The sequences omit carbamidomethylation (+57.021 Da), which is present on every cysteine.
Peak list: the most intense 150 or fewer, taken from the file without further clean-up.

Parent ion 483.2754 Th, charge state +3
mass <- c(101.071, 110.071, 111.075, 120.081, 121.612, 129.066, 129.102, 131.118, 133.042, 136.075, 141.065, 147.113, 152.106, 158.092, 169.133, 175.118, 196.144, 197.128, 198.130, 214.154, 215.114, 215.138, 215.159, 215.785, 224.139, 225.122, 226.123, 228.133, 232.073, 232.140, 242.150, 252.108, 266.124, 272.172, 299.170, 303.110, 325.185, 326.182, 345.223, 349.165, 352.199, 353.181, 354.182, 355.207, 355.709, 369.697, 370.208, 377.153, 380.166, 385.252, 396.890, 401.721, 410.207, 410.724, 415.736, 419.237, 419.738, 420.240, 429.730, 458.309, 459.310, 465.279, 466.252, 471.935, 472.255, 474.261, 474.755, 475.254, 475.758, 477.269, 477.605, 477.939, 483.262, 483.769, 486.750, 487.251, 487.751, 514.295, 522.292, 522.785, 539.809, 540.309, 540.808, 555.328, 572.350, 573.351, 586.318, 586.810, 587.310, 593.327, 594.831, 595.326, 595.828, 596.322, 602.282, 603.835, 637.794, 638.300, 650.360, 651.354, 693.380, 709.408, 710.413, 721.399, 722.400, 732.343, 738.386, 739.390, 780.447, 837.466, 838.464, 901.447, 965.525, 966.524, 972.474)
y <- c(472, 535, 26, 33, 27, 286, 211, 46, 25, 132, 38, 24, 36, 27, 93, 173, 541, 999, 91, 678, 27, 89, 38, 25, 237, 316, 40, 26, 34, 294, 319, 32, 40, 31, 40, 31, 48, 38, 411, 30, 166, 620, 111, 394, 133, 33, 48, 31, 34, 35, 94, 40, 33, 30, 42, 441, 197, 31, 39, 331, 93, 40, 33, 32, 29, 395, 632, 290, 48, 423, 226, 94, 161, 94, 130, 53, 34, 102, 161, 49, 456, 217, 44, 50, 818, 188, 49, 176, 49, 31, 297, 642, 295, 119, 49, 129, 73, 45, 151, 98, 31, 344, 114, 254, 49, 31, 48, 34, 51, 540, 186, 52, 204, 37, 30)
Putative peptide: QIQLQGAHNIIGR [99%]
Explained intensity: 72%
Species: Nasonia vitripennis
Observed mass: 1446.804 Da
Residues the ladder does not order: Q1-I2
Annotation: {"175.118": "y1", "232.140": "y2", "345.223": "y3", "458.309": "y4", "572.350": "y5", "709.408": "y6", "355.207": "y6++", "780.447": "y7", "837.466": "y8", "419.237": "y8++", "965.525": "y9", "539.809": "y10++", "603.835": "y11++", "242.150": "b2", "370.208": "b3", "158.092": "y1-NH3", "215.114": "y2-NH3", "555.328": "y5-NH3", "410.724": "y8-NH3++", "474.755": "y9-NH3++", "595.326": "y11-NH3++", "224.139": "b2-H2O", "225.122": "b2-NH3", "352.199": "b3-H2O", "353.181": "b3-NH3", "465.279": "b4-H2O", "650.360": "b6-H2O", "721.399": "b7-H2O", "429.730": "b8-H2O++", "486.750": "b9-H2O++", "101.071": "a1", "214.154": "a2", "477.269": "parent-H2O+++", "129.066": "int. GA", "228.133": "int. NI", "252.108": "int. HN", "266.124": "int. GAH", "299.170": "int. LQG", "380.166": "int. GAHN", "110.071": "immonium H", "111.075": "immonium H iso1", "215.159": "a2 iso1", "226.123": "b2-NH3 iso1", "354.182": "b3-NH3 iso1", "355.709": "y6++ iso1", "419.738": "y8++ iso1", "420.240": "y8++ iso2", "459.310": "y4 iso1", "475.254": "y9-NH3++ iso1", "475.758": "y9-NH3++ iso2", "477.605": "parent-H2O+++ iso1", "477.939": "parent-H2O+++ iso2", "487.251": "b9-H2O++ iso1", "487.751": "b9-H2O++ iso2", "540.309": "y10++ iso1", "540.808": "y10++ iso2", "573.351": "y5 iso1", "595.828": "y11-NH3++ iso1", "710.413": "y6 iso1", "722.400": "b7-H2O iso1", "838.464": "y8 iso1", "966.524": "y9 iso1"}

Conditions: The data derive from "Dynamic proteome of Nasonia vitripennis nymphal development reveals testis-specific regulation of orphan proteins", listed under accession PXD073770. Derived from Nasonia vitripennis. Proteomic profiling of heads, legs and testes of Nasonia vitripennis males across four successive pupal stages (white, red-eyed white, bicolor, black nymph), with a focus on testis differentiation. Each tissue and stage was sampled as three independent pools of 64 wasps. The sample was digested using trypsin. MS instrument: Q Exactive HF.